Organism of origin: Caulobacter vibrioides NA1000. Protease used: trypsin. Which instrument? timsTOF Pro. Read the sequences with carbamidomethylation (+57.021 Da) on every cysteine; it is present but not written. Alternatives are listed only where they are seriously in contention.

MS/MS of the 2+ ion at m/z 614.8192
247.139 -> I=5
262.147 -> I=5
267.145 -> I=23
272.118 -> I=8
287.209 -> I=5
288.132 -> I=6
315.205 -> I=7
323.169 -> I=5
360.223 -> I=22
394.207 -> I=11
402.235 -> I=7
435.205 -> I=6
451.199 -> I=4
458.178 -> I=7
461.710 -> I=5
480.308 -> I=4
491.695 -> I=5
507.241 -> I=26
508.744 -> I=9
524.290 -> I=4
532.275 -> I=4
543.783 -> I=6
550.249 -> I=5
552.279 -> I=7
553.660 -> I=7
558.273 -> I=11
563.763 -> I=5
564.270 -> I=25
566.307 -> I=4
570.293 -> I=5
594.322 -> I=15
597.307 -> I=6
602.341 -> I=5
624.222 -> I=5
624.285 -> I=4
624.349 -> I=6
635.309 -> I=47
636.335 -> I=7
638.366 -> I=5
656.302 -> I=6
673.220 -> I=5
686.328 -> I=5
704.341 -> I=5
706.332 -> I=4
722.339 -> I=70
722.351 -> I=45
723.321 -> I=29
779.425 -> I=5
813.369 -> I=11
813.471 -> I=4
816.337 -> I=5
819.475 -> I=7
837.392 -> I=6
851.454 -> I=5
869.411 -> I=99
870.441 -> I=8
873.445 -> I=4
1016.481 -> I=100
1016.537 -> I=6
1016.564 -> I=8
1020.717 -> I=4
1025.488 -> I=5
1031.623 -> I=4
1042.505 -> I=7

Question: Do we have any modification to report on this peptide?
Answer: Nope.

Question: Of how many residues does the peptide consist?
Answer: Residue count: 12.

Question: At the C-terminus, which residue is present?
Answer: Arginine (R)

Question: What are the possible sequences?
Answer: IVFFSAGGSTSR, probability 0.99

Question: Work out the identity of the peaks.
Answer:
262.15 y2
507.24 y5
564.27 y6
635.31 y7
722.34 y8
869.41 y9
435.21 y9++
1016.48 y10
508.74 y10++
558.27 y11++
360.22 b3
594.32 b5
704.34 y8-H2O
394.21 int VFF

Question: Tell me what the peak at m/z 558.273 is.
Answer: m/z 558.273 is y11++: the last 11 residues (VFFSAGGSTSR), charge 2+.

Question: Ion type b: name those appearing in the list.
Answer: b3 and b5.

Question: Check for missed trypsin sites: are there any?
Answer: No missed cleavages.

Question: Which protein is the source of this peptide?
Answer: Aspartate-semialdehyde dehydrogenase (asd, A0A0H3CDS9), residues 75 to 86.